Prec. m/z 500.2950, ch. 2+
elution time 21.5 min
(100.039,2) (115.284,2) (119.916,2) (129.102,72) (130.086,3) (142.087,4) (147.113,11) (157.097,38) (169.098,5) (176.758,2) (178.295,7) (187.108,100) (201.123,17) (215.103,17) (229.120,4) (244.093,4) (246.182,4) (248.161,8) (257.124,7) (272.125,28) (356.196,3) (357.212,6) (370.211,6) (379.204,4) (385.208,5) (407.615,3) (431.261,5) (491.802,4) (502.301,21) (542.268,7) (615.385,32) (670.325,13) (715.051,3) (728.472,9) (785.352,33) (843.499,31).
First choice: GVDILANAVK
Confidence: very strong, 99%
Next best: none close
Modifications: none
Theoretical neutral mass: 998.5760 Da
Precursor mass error: -0.6 ppm
Bond coverage: 7 of 9
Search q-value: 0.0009
Ions assigned: 129.102 -> a2, 130.086 -> y1-NH3, 147.113 -> y1, 157.097 -> b2, 187.108 -> internal-VD-CO, 201.123 -> internal-DI-CO, 215.103 -> internal-VD, 229.120 -> internal-DI, 246.182 -> y2, 257.124 -> internal-ANA, 272.125 -> b3, 356.196 -> internal-ANAV, 357.212 -> a4, 370.211 -> internal-LANA, 385.208 -> b4, 431.261 -> y4, 502.301 -> y5, 615.385 -> y6, 728.472 -> y7, 843.499 -> y8

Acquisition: Digestion was done with trypsin. The peptides were measured on Orbitrap Fusion Lumos.